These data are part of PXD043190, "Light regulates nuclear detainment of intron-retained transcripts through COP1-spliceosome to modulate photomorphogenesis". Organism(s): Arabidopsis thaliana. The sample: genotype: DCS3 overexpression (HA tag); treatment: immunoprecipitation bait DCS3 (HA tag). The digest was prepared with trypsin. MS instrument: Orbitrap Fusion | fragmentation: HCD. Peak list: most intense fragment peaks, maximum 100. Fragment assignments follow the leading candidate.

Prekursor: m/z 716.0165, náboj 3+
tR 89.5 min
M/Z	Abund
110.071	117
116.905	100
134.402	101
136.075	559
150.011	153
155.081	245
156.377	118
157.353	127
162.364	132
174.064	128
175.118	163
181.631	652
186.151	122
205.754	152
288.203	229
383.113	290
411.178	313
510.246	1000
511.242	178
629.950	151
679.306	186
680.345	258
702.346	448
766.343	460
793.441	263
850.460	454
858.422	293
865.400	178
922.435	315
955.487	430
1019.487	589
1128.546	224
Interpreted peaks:
mz,ion
175.118,y1
288.203,y2
679.306,y5
766.343,y6
865.400,y7
922.435,y8
1019.487,y9
411.178,b3
510.246,b4
680.345,b6
793.441,b7
850.460,b8
702.346,y6-CH4SO
955.487,y9-CH4SO
155.081,internal-PG
110.071,H immonium
136.075,Y immonium
Rank 1: SWHVLGLGYNPGVSM(+15.99)DEIR 99%
Modifications: oxidation on M15
Chemical formula: C95H144N26O29S
Theoretical neutral mass: 2145.0313 Da
Precursor mass error: -1.7 ppm
Share of listed intensity explained: 68%
Bond coverage: 12 of 18
Order not fixed by the main ion series: S1-H3, L5-G6, Y9-N10, M15-E17